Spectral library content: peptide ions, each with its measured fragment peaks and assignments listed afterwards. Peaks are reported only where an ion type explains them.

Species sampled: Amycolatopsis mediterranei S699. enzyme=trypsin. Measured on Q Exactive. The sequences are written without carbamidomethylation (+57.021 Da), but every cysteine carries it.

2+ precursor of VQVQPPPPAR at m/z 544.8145
84.045[0.026] "immonium Q-NH3"
101.071[0.025] "immonium Q"
175.119[0.028] "y1"
200.139[0.026] "a2"
211.107[0.154] "b2-NH3"
228.134[0.703] "b2"
269.160[0.058] "y5++"
317.686[0.084] "y6++"
327.202[0.149] "b3"
356.190[0.030] "int(QVQ)"
440.261[0.066] "y4"
537.316[0.138] "y5"
617.336[0.028] "y6-NH3"
634.365[1.000] "y6"
745.391[0.067] "y7-NH3"
762.422[0.137] "y7"
861.495[0.208] "y8"
How sure: almost certain, 99%

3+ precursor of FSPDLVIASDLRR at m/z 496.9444
120.081[1.000] "immonium F"
175.118[0.201] "y1"
185.091[0.099] "int(SP)"
185.165[0.036] "int(LV-CO)"
207.112[0.473] "a2"
213.087[0.262] "int(PD)"
213.160[0.034] "int(LV)"
222.656[0.162] "y3++"
229.117[0.025] "int(DL)"
235.106[0.169] "b2"
326.171[0.208] "int(PDL)"
359.197[0.027] "y6++"
415.743[0.238] "y7++"
418.910[0.238] "y11+++"
425.238[0.096] "int(PDLV)"
444.302[0.051] "y3"
465.279[0.233] "y8++"
521.821[0.505] "y9++"
538.322[0.031] "int(PDLVI)"
579.335[0.597] "y10++"
619.348[0.031] "y11-NH3++"
627.860[0.905] "y11++"
646.360[0.030] "y5"
671.384[0.203] "y12++"
700.374[0.099] "y6-NH3"
717.392[0.094] "y6"
813.451[0.112] "y7-NH3"
830.486[0.045] "y7"
How sure: almost certain, 99%